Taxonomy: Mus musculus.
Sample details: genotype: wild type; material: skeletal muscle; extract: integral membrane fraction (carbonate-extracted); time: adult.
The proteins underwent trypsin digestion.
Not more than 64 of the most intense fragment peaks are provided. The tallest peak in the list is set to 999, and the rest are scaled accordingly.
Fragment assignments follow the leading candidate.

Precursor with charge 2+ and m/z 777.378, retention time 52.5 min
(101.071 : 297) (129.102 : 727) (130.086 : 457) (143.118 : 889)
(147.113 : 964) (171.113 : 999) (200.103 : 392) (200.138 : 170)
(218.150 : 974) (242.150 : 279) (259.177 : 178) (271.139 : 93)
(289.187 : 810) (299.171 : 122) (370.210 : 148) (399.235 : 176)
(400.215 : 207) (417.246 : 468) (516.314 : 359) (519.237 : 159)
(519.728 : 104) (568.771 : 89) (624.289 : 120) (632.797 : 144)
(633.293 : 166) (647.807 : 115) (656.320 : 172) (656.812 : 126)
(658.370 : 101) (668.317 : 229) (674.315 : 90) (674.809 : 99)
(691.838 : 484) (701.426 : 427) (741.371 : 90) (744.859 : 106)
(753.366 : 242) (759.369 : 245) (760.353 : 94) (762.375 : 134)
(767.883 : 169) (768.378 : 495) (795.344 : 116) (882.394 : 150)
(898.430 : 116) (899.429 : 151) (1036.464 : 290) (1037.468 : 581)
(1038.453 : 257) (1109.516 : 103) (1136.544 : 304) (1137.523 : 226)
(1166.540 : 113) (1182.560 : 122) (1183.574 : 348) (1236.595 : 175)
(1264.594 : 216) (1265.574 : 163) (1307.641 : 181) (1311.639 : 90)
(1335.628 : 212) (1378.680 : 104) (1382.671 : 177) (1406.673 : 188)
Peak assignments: 147.11 is y1 +K | 218.15 is y2 +A | 289.19 is y3 +A | 417.25 is y4 +Q | 516.31 is y5 +V | 656.81 is y13++ | 171.11 is b2 +AV | 242.15 is b3 +A | 370.21 is b4 +Q | 1038.45 is b11 | 1265.57 is b13 +VQ | 129.10 is y1-H2O | 130.09 is y1-NH3 | 200.14 is y2-H2O | 399.24 is y4-H2O | 400.22 is y4-NH3 | 882.39 is y9-H2O | 1109.52 is y11-H2O | 1166.54 is y12-H2O | 647.81 is y13-H2O++ | 143.12 is a2 | 768.38 is precursor-H2O++ | 200.10 is internal AQ | 271.14 is internal QAA | 299.17 is internal VAQ | 101.07 is imm(Q)
Assignment: AVAQGNLSSADVQAAK + an aluminium ion in place of three protons (+23.958 Da) (site open) (confidence 90%)
Protein match: Cytochrome b-c1 complex subunit 2, mitochondrial (Uqcrc2, Q9DB77); Residues: 360-375; Protein's organism: Mus musculus; Measured neutral mass: 1552.741 Da